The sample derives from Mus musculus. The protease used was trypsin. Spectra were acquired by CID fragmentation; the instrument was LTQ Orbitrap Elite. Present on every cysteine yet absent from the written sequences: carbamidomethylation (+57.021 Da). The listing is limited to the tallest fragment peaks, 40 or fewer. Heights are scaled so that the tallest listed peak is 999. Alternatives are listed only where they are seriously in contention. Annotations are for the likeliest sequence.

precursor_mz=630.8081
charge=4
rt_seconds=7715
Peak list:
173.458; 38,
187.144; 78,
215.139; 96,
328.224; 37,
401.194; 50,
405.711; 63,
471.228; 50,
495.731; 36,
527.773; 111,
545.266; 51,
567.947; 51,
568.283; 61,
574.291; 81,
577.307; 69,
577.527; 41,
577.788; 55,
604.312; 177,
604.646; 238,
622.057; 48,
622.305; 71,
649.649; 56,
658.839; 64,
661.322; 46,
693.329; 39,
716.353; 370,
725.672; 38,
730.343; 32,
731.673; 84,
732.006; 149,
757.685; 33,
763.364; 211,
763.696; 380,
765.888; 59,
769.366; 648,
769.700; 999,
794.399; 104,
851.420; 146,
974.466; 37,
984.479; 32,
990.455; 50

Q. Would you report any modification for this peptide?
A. No modification to report.

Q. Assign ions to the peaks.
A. 405.711 y7²⁺, 471.228 y8²⁺, 527.773 y9²⁺, 577.307 y10²⁺, 658.839 y11²⁺, 716.353 y12²⁺, 765.888 y13²⁺, 794.399 y14²⁺, 851.420 y15²⁺, 567.947 y15³⁺, 649.649 y18³⁺, 693.329 y19³⁺, 731.673 y20³⁺, 769.366 y21³⁺, 215.139 b2, 328.224 b3, 574.291 b5, 661.322 b6, 990.455 b10, 763.696 b21³⁺, 730.343 b7-H2O, 187.144 a2, 568.283 y15³⁺ M+1, 732.006 y20³⁺ M+1, 769.700 y21³⁺ M+1

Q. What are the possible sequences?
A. TIIDMSSANGVDYVIMGMPHRGR - confident

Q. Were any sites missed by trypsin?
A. 1 skipped, after R21.

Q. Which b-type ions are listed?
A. b2, b3, b5, b6, b10 and b21.